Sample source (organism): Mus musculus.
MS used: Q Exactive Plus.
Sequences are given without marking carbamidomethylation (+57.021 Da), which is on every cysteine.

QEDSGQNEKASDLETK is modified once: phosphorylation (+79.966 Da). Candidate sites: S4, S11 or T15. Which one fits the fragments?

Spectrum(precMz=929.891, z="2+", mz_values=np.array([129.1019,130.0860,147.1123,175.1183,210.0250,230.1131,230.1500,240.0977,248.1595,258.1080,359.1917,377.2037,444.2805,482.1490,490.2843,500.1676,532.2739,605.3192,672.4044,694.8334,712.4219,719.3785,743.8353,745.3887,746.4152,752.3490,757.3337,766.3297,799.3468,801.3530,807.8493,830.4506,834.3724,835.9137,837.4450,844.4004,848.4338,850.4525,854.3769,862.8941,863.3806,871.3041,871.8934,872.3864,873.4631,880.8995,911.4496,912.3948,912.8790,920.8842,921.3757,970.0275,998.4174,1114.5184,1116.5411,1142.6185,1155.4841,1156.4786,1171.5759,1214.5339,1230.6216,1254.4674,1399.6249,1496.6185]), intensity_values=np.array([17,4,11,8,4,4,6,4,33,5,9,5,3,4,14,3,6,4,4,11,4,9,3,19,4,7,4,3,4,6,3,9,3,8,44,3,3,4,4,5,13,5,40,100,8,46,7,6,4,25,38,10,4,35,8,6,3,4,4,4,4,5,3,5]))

Fits S11, not T15: y2+ at 248.1595, y3+ at 377.2037 and y4+ at 490.2843. Ion(s) y10+ at 1214.5339 and y12+ at 1399.6249: match for S11, no match for S4. The modification resides on S11; written in full, QEDSGQNEKAS(+79.97)DLETK.

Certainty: 99%
Fragment assignments: 129.1019 -> y1-H2O+ | 130.0860 -> y1-NH3+ | 147.1123 -> y1+ | 230.1131 -> a2+ | 230.1500 -> y2-H2O+ | 240.0977 -> b2-H2O+ | 248.1595 -> y2+ | 258.1080 -> b2+ | 359.1917 -> y3-H2O+ | 377.2037 -> y3+ | 490.2843 -> y4+ | 500.1676 -> b5-NH3+ | 605.3192 -> y5+ | 694.8334 -> y13-H3PO4++ | 743.8353 -> y13++ | 745.3887 -> y7-H3PO4+ | 752.3490 -> y14-H3PO4++ | 757.3337 -> b14-H3PO4++ | 801.3530 -> y14++ | 807.8493 -> b15-H3PO4++ | 871.3041 -> b8-NH3+ | 873.4631 -> y8-H3PO4+ | 880.8995 -> prec-H3PO4++ | 920.8842 -> prec-H2O++ | 921.3757 -> prec-NH3++ | 998.4174 -> b9-H2O+ | 1116.5411 -> y10-H3PO4+ | 1156.4786 -> b11-H3PO4+ | 1214.5339 -> y10+ | 1254.4674 -> b11+ | 1399.6249 -> y12+